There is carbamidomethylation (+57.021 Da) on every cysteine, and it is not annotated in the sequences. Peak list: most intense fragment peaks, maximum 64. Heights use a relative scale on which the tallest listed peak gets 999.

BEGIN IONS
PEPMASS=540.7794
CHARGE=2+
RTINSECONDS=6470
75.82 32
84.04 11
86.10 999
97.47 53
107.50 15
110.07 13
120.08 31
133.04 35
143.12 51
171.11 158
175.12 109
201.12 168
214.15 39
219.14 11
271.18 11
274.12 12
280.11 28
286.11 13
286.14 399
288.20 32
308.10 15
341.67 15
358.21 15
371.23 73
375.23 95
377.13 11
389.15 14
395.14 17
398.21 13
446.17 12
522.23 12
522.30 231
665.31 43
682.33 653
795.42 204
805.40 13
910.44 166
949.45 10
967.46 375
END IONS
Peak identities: 175.12 = y1, 288.20 = y2, 375.23 = y3, 522.30 = y4, 682.33 = y5, 341.67 = y5 2+, 795.42 = y6, 398.21 = y6 2+, 910.44 = y7, 967.46 = y8, 171.11 = b2, 286.14 = b3, 271.18 = y2-NH3, 358.21 = y3-NH3, 665.31 = y5-NH3, 949.45 = y8-H2O, 143.12 = a2, 201.12 = int SL, 274.12 = int IC, 280.11 = int CF-CO, 308.10 = int CF, 377.13 = int CFS-H2O, 389.15 = int DIC, 395.14 = int CFS, 86.10 = imm L/I, 120.08 = imm F, 133.04 = imm C(cam)
Call: LGDICFSLR
Estimated probability: 0.99
PTMs: only the fixed ones | Chemical formula: C47H77N13O14S | Precursor mass error: +0.8 ppm | Matched intensity: 93% | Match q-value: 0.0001 | Stretches of unproven order: none

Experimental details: Sample species: Mus musculus. enzyme=trypsin. Acquisition details: instrument Q Exactive Plus, fragmentation HCD.